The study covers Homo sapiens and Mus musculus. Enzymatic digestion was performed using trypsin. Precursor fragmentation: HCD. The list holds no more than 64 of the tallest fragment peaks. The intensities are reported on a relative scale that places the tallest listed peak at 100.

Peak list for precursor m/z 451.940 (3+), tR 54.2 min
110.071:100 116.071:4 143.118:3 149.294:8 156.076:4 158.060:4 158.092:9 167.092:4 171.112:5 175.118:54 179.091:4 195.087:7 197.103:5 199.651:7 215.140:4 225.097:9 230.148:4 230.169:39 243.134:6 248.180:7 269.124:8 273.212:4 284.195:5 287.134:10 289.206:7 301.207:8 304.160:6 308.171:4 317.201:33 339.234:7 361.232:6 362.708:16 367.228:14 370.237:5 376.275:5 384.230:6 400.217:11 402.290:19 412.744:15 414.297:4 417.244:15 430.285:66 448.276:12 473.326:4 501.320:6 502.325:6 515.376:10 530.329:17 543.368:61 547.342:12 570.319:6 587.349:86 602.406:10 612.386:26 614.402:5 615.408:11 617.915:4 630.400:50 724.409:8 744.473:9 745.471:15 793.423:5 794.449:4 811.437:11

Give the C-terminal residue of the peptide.
That is arginine (R).

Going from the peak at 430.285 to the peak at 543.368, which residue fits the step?
Gap 113.083: leucine or isoleucine (L/I), residue mass 113.084.

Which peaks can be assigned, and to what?
110.071 = imm. H, 587.349 = y5, 430.285 = b2, 543.368 = b3, 175.118 = y1, 630.400 = b4, 230.169 = cleaved tag, 317.201 = b1, 612.386 = b4-H2O, 402.290 = a2, 530.329 = y4, 362.708 = y6^2, 417.244 = y3, 412.744 = b6^2, 811.437 = y7, 400.217 = y3-NH3, 515.376 = a3, 287.134 = y2-NH3, 602.406 = a4, 225.097 = internal-SH, 158.092 = y1-NH3, 724.409 = y6, 195.087 = internal-HG, 289.206 = a1, 304.160 = y2, 243.134 = internal-LE, 384.230 = b5^2, 570.319 = y5-NH3, 197.103 = internal-SH-CO, 171.112 = internal-GL, 284.195 = internal-GLL, 793.423 = y7-H2O, 215.140 = internal-LE-CO, 308.171 = internal-HGL, 167.092 = internal-HG-CO, 143.118 = internal-GL-CO

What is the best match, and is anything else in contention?
[+229.1629]-SLLSHGLLER
Probability correct: 0.99
Other candidates: none

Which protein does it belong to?
RRM domain-containing protein (Hnrnpll, Q3UXJ3, Mus musculus), residues 45 to 54.

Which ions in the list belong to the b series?
b1, b2, b3, b4, b5 and b6.